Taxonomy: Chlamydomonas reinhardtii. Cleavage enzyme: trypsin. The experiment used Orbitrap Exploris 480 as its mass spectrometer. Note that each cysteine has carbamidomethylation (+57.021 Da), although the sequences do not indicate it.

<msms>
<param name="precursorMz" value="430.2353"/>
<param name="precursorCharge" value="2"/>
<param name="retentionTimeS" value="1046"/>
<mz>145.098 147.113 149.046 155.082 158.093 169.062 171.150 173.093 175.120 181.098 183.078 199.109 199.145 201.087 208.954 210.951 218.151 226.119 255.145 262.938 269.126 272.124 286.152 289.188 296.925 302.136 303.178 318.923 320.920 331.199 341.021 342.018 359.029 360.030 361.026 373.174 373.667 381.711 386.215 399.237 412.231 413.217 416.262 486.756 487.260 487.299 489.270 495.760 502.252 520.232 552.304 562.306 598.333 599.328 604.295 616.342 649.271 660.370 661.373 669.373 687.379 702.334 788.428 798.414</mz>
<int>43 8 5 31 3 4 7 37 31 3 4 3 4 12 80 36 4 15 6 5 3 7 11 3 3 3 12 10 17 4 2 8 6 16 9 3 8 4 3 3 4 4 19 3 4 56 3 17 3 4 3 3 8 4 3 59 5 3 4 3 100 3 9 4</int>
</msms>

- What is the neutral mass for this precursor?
  The calculation (m/z − 1.00728) × 2 returns 858.456 Da.

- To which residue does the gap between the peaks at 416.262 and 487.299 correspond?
  The gap equals 71.037 and corresponds to alanine (A), which has a residue mass of 71.037.

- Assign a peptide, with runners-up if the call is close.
  ATAEAIQR [99%]

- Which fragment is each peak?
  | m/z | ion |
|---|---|
| 145.10 | a(2) |
| 155.08 | b(2)-H2O |
| 158.09 | y(1)-NH3 |
| 173.09 | b(2) |
| 175.12 | y(1) |
| 183.08 | int. AE-H2O |
| 201.09 | int. AE |
| 226.12 | b(3)-H2O |
| 272.12 | int. AEA |
| 286.15 | y(2)-NH3 |
| 302.14 | int. TAE |
| 303.18 | y(2) |
| 373.17 | b(4) |
| 399.24 | y(3)-NH3 |
| 416.26 | y(3) |
| 487.30 | y(4) |
| 598.33 | y(5)-H2O |
| 616.34 | y(5) |
| 669.37 | y(6)-H2O |
| 687.38 | y(6) |
| 788.43 | y(7) |

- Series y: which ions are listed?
  y1, y2, y3, y4, y5, y6 and y7.

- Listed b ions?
  b2 and b4.